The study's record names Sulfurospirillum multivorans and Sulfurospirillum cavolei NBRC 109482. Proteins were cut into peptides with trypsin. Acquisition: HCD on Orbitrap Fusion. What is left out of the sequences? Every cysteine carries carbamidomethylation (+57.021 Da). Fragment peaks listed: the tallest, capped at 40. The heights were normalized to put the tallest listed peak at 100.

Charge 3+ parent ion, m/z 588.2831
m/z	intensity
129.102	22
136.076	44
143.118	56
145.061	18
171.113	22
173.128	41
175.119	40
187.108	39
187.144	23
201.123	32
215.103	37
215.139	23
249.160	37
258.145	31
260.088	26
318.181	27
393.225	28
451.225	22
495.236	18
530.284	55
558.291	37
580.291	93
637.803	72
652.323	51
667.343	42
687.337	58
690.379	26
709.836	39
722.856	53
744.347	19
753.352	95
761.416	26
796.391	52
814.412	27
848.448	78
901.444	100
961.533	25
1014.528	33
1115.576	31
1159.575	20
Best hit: SGLSDGMTISFHHAFR
Conf.: 0.99
Precursor mass error: +1.0 ppm; Share of listed intensity explained: 55%; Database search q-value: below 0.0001; Protein: Citrate lyase alpha chain (citF, A0AA86DYS8); Location: 47-62; Organism: Sulfurospirillum multivorans; Order not shown by the fragments: S1-G2, G6-M7, A14-F15
Peak assignments: y1 (175.119); y3 (393.225); y4 (530.284); y5 (667.343); y6 (814.412); y7 (901.444); y7++ (451.225); y8 (1014.528); y9 (1115.576); y9++ (558.291); y11++ (652.323); y12++ (709.836); y13++ (753.352); b2 (145.061); b3 (258.145); y13-H2O++ (744.347); internal GL-CO (143.118); internal GL (171.113); internal LS-CO (173.128); internal TI-CO (187.144); internal LS (201.123); internal TI (215.139); internal SDG (260.088)